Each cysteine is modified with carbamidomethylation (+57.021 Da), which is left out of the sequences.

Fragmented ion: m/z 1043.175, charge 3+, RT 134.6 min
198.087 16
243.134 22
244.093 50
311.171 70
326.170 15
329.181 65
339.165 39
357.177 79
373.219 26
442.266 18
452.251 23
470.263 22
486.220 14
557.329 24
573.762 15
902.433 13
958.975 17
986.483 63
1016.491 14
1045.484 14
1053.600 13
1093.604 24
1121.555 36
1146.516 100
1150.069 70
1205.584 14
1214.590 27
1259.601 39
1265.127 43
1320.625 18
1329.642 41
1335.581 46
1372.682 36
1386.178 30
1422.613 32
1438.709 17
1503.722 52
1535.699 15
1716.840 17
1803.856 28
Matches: {"EGGIIETEGPIDISNVMLICPNCNKPTR": 0.99}
Chemical formula: C131H219N37O45S3; Calculated mass: 3126.5148 Da; Matched intensity: 78%; Bonds covered: 17 of 27; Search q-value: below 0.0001; Taxon: Aquifex aeolicus; Observed mass: 3126.503 Da; Order taken from the database: E1-G3, P10-I11, N15-V16, P21-K25, P26-R28
Explained peaks: y_3 = 373.22 | y_8 = 986.48 | y_9 = 1146.52 | y_9^2 = 573.76 | y_10 = 1259.60 | y_11 = 1372.68 | y_12 = 1503.72 | y_14 = 1716.84 | y_15 = 1803.86 | y_15^2 = 902.43 | y_16^2 = 958.98 | y_17^2 = 1016.49 | y_19^2 = 1121.56 | y_20^2 = 1150.07 | y_21^2 = 1214.59 | y_22^2 = 1265.13 | y_23^2 = 1329.64 | y_24^2 = 1386.18 | b_3 = 244.09 | b_4 = 357.18 | b_5 = 470.26 | y_21-H2O^2 = 1205.58 | y_23-H2O^2 = 1320.63 | b_4-H2O = 339.17 | b_5-H2O = 452.25 | a_4 = 329.18 | a_5 = 442.27 | internal IE = 243.13 | internal PID = 326.17

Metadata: This one is from Aquifex aeolicus. Sample details: strain: VF5; material: cells; medium: SME mineral medium with thiosulfate under H2/CO2; time: late exponential phase; extract: total protein extract (5% SDS), S-Trap digestion. Digestion protease: trypsin. The fragmentation method was HCD, and the measurements were made on Q Exactive.